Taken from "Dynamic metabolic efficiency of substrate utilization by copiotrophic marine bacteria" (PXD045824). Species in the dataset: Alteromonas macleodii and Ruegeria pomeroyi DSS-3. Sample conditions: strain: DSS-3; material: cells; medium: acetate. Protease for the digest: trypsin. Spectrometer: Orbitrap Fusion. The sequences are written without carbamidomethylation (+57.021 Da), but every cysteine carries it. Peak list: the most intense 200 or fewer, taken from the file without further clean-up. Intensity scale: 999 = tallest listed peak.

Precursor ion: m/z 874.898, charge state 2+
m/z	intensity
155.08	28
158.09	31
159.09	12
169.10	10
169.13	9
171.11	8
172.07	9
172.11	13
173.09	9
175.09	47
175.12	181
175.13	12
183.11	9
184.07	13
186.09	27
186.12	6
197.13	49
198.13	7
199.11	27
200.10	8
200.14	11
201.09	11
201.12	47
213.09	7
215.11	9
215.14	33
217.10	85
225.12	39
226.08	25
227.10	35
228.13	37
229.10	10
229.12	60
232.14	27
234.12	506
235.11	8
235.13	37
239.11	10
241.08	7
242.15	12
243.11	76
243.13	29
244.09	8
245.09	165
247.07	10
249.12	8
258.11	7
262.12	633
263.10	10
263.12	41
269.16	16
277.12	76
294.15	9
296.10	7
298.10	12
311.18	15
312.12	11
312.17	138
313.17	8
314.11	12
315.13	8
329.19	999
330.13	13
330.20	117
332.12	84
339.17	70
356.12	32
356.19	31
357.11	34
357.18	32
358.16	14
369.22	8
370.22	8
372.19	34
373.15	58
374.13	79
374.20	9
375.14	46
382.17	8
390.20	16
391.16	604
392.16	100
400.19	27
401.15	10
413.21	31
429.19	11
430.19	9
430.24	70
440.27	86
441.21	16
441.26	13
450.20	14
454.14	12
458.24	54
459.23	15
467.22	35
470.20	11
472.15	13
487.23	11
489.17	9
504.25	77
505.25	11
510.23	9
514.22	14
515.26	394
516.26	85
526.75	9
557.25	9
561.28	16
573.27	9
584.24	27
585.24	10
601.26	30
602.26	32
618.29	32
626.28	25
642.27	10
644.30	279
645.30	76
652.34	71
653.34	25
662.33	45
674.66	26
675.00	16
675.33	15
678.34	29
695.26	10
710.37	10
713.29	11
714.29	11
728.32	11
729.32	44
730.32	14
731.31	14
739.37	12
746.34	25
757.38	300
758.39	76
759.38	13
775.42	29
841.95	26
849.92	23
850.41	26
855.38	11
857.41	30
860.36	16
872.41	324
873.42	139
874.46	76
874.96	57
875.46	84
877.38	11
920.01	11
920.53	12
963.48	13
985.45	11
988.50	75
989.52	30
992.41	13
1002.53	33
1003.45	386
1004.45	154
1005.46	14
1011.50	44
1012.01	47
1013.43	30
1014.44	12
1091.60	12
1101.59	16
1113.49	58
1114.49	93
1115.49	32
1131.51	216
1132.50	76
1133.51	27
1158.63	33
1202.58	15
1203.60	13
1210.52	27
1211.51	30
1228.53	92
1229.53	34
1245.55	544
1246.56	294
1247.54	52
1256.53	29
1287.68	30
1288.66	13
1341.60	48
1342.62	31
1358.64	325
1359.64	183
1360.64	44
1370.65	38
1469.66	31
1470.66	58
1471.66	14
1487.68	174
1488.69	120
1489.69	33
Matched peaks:
175.12 y(1)
232.14 y(2)
329.19 y(3)
458.24 y(4)
515.26 y(5)
644.30 y(6)
757.38 y(7)
872.41 y(8)
1003.45 y(9)
1131.51 y(10)
1245.55 y(11)
1358.64 y(12)
1487.68 y(13)
262.12 b(2)
391.16 b(3)
504.25 b(4)
618.29 b(5)
992.41 b(8)
158.09 y(1)-NH3
215.11 y(2)-NH3
312.17 y(3)-NH3
441.21 y(4)-NH3
739.37 y(7)-H2O
855.38 y(8)-NH3
985.45 y(9)-H2O
1114.49 y(10)-NH3
557.25 y(10)-H2O^2
1228.53 y(11)-NH3
1341.60 y(12)-NH3
1469.66 y(13)-H2O
1470.66 y(13)-NH3
245.09 b(2)-NH3
373.15 b(3)-H2O
374.13 b(3)-NH3
601.26 b(5)-NH3
729.32 b(6)-NH3
860.36 b(7)-NH3
234.12 a(2)
155.08 int(PG)
199.11 int(EP-CO)
200.14 int(LN-CO)
201.12 int(DI-CO)
215.14 int(EL-CO)
225.12 int(EL-H2O)
227.10 int(EP)
228.13 int(LN)
229.12 int(DI)
243.11 int(NQ)
243.13 int(EL)
247.07 int(MD)
249.12 int(FE-CO)
277.12 int(FE)
339.17 int(ELN-H2O)
356.19 int(LNQ)
357.18 int(ELN)
372.19 int(FEL-H2O)
390.20 int(FEL)
489.17 int(NQMD)
235.13 a(2) 13C
263.12 b(2) 13C
313.17 y(3)-NH3 13C
330.20 y(3) 13C
392.16 b(3) 13C
505.25 b(4) 13C
516.26 y(5) 13C
645.30 y(6) 13C
758.39 y(7) 13C
873.42 y(8) 13C
1004.45 y(9) 13C
1115.49 y(10)-NH3 13C
1132.50 y(10) 13C
1133.51 y(10) 13C2
1229.53 y(11)-NH3 13C
1246.56 y(11) 13C
1359.64 y(12) 13C
1360.64 y(12) 13C2
1471.66 y(13)-NH3 13C
1488.69 y(13) 13C
1489.69 y(13) 13C2
Proposed peptides:
1) NFELNQMDIEGEPGR (confidence 99%)
Bond coverage: 13 of 14
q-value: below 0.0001
Protein's organism: Ruegeria pomeroyi
Measured neutral mass: 1747.781 Da